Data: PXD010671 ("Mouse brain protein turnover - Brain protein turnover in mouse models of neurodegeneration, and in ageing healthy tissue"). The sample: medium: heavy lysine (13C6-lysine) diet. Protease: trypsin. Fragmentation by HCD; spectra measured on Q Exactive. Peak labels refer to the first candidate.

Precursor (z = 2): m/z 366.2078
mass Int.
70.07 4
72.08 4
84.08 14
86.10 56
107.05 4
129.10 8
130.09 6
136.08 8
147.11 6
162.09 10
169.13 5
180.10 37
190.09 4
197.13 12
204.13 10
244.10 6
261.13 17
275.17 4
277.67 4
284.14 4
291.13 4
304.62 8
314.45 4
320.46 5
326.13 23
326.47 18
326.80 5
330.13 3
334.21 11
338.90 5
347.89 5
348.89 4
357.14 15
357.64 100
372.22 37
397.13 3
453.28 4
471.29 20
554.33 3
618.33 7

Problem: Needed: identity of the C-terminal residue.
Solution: K, that is, lysine.

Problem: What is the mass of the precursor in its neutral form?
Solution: Multiplying (m/z − 1.00728) by 2 gives a neutral mass of 730.401 Da.

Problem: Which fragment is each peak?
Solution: y1 +K at 147.11; y2 +G at 204.13; y3 +A at 275.17; y4 +P at 372.22; y5 +V at 471.29; y6 +M(ox) at 618.33; b2 +LM(ox) at 261.13; y1-H2O at 129.10; y1-NH3 at 130.09; y6-CH4SO at 554.33; b2-CH4SO at 197.13; prec-CH4SO(2+) at 334.21; immonium P at 70.07; immonium V at 72.08; immonium K-NH3 at 84.08; immonium L/I at 86.10

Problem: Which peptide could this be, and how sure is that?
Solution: LM(ox)VPAGK
Estimated confidence: 0.99
Alternative assignments: none

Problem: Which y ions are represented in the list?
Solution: y1, y2, y3, y4, y5 and y6.

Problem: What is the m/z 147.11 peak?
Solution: The peak at m/z 147.11 is y1: the last residue (K), charge 1+.